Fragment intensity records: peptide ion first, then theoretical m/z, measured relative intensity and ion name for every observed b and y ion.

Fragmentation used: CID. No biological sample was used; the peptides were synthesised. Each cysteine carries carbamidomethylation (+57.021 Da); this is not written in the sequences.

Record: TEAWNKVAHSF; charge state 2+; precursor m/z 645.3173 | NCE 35
562.778 : 100 [b10^2]
530.272 : 87 [y9^2]
519.262 : 46 [b9^2]
802.421 : 31 [y7]
900.457 : 27 [b8]
1059.537 : 19 [y9]
231.098 : 18 [b2]
988.500 : 18 [y8]
461.214 : 17 [y4]
829.420 : 17 [b7]
302.135 : 16 [b3]
390.177 : 16 [y3]
560.283 : 16 [y5]
494.754 : 15 [y8^2]
1037.516 : 13 [b9]
688.378 : 11 [y6]
602.257 : 9 [b5]
488.214 : 8 [b4]
253.118 : 7 [y2]
594.793 : 5 [y10^2]
730.352 : 5 [b6]
415.214 : 3 [b7^2]
450.732 : 2 [b8^2]
1124.548 : 2 [b10]
365.680 : 1 [b6^2]

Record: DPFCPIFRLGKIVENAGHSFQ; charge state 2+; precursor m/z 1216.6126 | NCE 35
1159.099 : 100 [y20^2]
1143.578 : 9 [b20^2]
1037.039 : 8 [y18^2]
1110.573 : 8 [y19^2]
1026.528 : 6 [b18^2]
1070.044 : 6 [b19^2]
957.023 : 5 [y17^2]
988.448 : 5 [y9]
1101.532 : 5 [y10]
760.337 : 3 [y7]
889.380 : 3 [y8]
1286.649 : 3 [y12]
1444.777 : 3 [b12]
1543.845 : 3 [b13]
1672.888 : 3 [b14]
575.257 : 2 [y5]
646.294 : 2 [y6]
1146.576 : 2 [b9]
1331.693 : 2 [b11]
1399.733 : 2 [y13]
1555.834 : 2 [y14]
1702.902 : 2 [y15]
1857.968 : 2 [b16]
1913.039 : 2 [y17]
518.236 : 1 [y4]
1033.492 : 1 [b8]
1786.931 : 1 [b15]
1914.990 : 1 [b17]

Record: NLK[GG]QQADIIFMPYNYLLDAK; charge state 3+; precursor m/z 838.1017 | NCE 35
1096.567 : 100 [y9]
548.787 : 36 [y9^2]
643.349 : 29 [b10^2]
708.869 : 28 [b11^2]
614.308 : 22 [y10^2]
1227.608 : 17 [y10]
569.814 : 14 [b9^2]
1374.676 : 12 [y11]
1138.621 : 11 [b9]
1025.537 : 10 [b8]
513.272 : 8 [b8^2]
797.426 : 7 [b6]
1090.564 : 7 [b17^2]
1285.690 : 7 [b10]
1416.730 : 7 [b11]
744.384 : 6 [y12^2]
687.842 : 5 [y11^2]
999.515 : 5 [y8]
1034.022 : 5 [b16^2]
1143.085 : 5 [y18^2]
333.177 : 4 [y3]
470.272 : 4 [b3]
726.389 : 4 [b5]
912.453 : 4 [b7]
446.261 : 3 [y4]
559.345 : 3 [y5]
722.408 : 3 [y6]
757.395 : 3 [b12^2]
800.926 : 3 [y13^2]
1022.016 : 3 [y17^2]
1148.078 : 3 [b18^2]
598.331 : 2 [b4]
895.948 : 2 [b14^2]
957.987 : 2 [y16^2]
977.480 : 2 [b15^2]
1183.596 : 2 [b19^2]
299.669 : 1 [b4^2]
858.439 : 1 [y14^2]

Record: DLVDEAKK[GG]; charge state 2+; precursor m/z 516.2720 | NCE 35
704.357 : 100 [y5]
803.426 : 63 [y6]
229.118 : 47 [b2]
402.217 : 43 [y6^2]
328.187 : 22 [b3]
460.288 : 18 [y3]
589.330 : 17 [y4]
389.251 : 9 [y2]
443.214 : 7 [b4]
458.759 : 7 [y7^2]
572.256 : 7 [b5]
643.293 : 5 [b6]
771.388 : 1 [b7]

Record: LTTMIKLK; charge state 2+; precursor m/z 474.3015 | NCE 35
733.464 : 100 [y6]
417.760 : 42 [y7^2]
367.236 : 36 [y6^2]
632.416 : 27 [y5]
215.139 : 24 [b2]
447.227 : 23 [b4]
501.376 : 23 [y4]
388.292 : 15 [y3]
801.490 : 15 [b7]
834.512 : 14 [y7]
560.311 : 7 [b5]
147.113 : 6 [y1]
260.197 : 6 [y2]
401.249 : 6 [b7^2]
688.406 : 6 [b6]
316.187 : 3 [b3]
316.712 : 2 [y5^2]

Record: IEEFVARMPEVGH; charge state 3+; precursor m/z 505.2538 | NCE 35
636.314 : 100 [y11^2]
700.835 : 42 [y12^2]
669.302 : 30 [y6]
448.724 : 28 [y8^2]
213.098 : 23 [y2]
243.134 : 23 [b2]
571.792 : 22 [y10^2]
679.842 : 13 [b12^2]
423.229 : 12 [b7^2]
538.262 : 10 [y5]
498.258 : 9 [y9^2]
372.177 : 8 [b3]
156.077 : 6 [y1]
413.205 : 6 [y7^2]
488.750 : 6 [b8^2]
618.313 : 5 [b5]
269.635 : 3 [y5^2]
651.332 : 3 [b11^2]
312.167 : 2 [y3]
519.245 : 2 [b4]
601.797 : 2 [b10^2]
221.108 : 1 [y4^2]
441.209 : 1 [y4]
537.276 : 1 [b9^2]
689.350 : 1 [b6]
845.452 : 1 [b7]

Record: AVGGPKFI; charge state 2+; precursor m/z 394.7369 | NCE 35
618.361 : 100 [y6]
171.113 : 28 [b2]
359.218 : 21 [y7^2]
657.372 : 21 [b7]
510.303 : 9 [b6]
132.102 : 8 [y1]
504.318 : 6 [y4]
279.170 : 5 [y2]
285.156 : 4 [b4]
561.340 : 4 [y5]
329.190 : 3 [b7^2]
309.684 : 2 [y6^2]
382.208 : 2 [b5]
717.429 : 2 [y7]
228.134 : 1 [b3]
252.663 : 1 [y4^2]

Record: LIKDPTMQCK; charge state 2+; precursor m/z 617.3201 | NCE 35
504.236 : 100 [y8^2]
764.343 : 93 [y6]
879.370 : 57 [y7]
470.297 : 47 [b4]
1007.465 : 29 [y8]
560.778 : 14 [y9^2]
1087.527 : 10 [b9]
355.270 : 5 [b3]
566.242 : 5 [y4]
227.175 : 4 [b2]
799.438 : 4 [b7]
927.497 : 4 [b8]
307.143 : 3 [y2]
435.202 : 3 [y3]
464.252 : 3 [b8^2]
544.267 : 3 [b9^2]
567.350 : 3 [b5]
382.675 : 2 [y6^2]
667.290 : 2 [y5]
668.398 : 1 [b6]

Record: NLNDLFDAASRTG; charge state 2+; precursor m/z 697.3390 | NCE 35
659.823 : 100 [b12^2]
824.390 : 93 [y8]
609.299 : 85 [b11^2]
420.220 : 57 [y4]
677.321 : 53 [y7]
1166.544 : 49 [y11]
491.257 : 39 [y5]
562.294 : 30 [y6]
570.288 : 29 [b5]
1052.501 : 29 [y10]
974.458 : 28 [b9]
1217.591 : 26 [b11]
937.474 : 23 [y9]
717.357 : 20 [b6]
832.384 : 16 [b7]
333.188 : 15 [y3]
457.204 : 15 [b4]
1061.490 : 12 [b10]
228.134 : 10 [b2]
640.318 : 9 [y12^2]
903.421 : 9 [b8]
583.775 : 4 [y11^2]
342.177 : 3 [b3]
469.241 : 3 [y9^2]
526.754 : 3 [y10^2]
412.698 : 1 [y8^2]

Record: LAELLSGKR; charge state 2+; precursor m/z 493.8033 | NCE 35
447.267 : 100 [y4]
560.352 : 92 [y5]
401.743 : 63 [y7^2]
673.436 : 60 [y6]
437.261 : 54 [y8^2]
802.478 : 50 [y7]
314.171 : 46 [b3]
427.255 : 36 [b4]
360.235 : 30 [y3]
185.128 : 28 [b2]
540.339 : 13 [b5]
175.119 : 10 [y1]
873.515 : 8 [y8]
337.221 : 7 [y6^2]
812.488 : 5 [b8]
627.371 : 4 [b6]
303.214 : 3 [y2]
280.679 : 1 [y5^2]
684.393 : 1 [b7]